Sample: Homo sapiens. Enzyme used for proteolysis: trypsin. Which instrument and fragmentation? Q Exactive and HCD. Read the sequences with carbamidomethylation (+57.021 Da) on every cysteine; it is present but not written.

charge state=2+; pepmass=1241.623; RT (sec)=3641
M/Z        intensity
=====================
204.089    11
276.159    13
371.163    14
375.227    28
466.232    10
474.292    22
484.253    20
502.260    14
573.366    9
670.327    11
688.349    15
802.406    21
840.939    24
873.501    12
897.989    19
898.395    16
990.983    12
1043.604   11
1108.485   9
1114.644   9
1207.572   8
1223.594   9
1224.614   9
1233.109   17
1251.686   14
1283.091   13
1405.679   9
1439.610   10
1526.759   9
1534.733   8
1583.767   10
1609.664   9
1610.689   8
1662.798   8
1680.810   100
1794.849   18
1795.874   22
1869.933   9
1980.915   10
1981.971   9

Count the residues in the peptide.
It has 23 residues.

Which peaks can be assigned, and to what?
1680.81 y16, 375.23 y3, 840.94 y16^2, 474.29 y4, 1794.85 y17, 1233.11 p-NH3^2, 502.26 b5, 1251.69 y12, 371.16 b4-H2O, 276.16 y2, 990.98 y18^2, 873.50 y8, 1043.60 y10, 670.33 b6-H2O, 1583.77 y15, 1439.61 b13, 573.37 y5, 1526.76 y14, 1114.64 y11, 1662.80 y16-H2O

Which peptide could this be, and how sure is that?
GETTLWNPGCDHAGIATQVVVEK [99%]

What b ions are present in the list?
b5 and b13.

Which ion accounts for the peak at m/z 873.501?
The peak at m/z 873.501 is assigned to y8, which represents the last 8 residues (ATQVVVEK), charge 1+.

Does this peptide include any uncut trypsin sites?
No missed cleavages.